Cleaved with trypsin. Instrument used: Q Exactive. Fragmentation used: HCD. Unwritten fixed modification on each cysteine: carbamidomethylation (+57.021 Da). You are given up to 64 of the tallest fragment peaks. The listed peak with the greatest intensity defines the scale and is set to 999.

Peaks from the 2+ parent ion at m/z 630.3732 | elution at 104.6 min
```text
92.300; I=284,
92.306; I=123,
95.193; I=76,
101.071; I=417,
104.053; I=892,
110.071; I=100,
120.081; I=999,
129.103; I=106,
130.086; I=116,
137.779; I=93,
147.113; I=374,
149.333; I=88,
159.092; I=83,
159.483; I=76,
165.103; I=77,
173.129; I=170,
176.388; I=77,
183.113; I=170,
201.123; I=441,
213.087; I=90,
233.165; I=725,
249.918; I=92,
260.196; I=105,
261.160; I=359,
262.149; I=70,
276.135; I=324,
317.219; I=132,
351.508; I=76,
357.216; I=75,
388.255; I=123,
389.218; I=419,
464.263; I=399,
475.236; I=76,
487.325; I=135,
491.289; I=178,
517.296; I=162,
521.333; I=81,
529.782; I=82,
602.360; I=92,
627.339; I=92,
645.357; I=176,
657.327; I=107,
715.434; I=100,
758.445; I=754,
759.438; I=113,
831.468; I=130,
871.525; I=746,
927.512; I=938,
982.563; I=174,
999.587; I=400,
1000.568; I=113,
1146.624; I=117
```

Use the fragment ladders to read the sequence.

The 2+ precursor at m/z 630.3732 corresponds to a neutral mass of 1258.732 Da.

y ladder as read from the C-terminus, with water plus a proton (19.018) as the base:
y1 147.113: +128.095 = K
y2 260.196: +113.083 = L/I
y3 317.219: +57.023 = G
y4 388.255: +71.036 = A
y5 517.296: +129.041 = E
y6 645.357: +128.061 = Q
y7 758.445: +113.088 = L/I
y8 871.525: +113.080 = L/I
y9 999.587: +128.062 = Q
Delta (MH+ - last y): 260.15 = a gap, perhaps F + L/I

From the N-terminus, the b series, with one proton (1.007) as its origin:
b2 261.160: +260.153 = a gap, perhaps F + L/I
b3 389.218: +128.058 = Q

Result: {260.153}QLLQEAGLK, incomplete where a mass is shown. Leu and Ile weigh the same, so both are written L.

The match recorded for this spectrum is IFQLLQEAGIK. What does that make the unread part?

- IF: calculated 260.152, observed 260.153
Its calculated mass is 1258.729 Da, and the precursor gives 1258.732.

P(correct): 99%
Peak assignments:
  101.071 imm. Q
  120.081 imm. F
  129.103 y1-H2O
  130.086 y1-NH3
  147.113 y1
  233.165 a2
  260.196 y2
  261.160 b2
  276.135 int. FQ
  317.219 y3
  388.255 y4
  389.218 b3
  491.289 y9-H2O^2+
  517.296 y5
  627.339 y6-H2O
  645.357 y6
  758.445 y7
  871.525 y8
  982.563 y9-NH3
  999.587 y9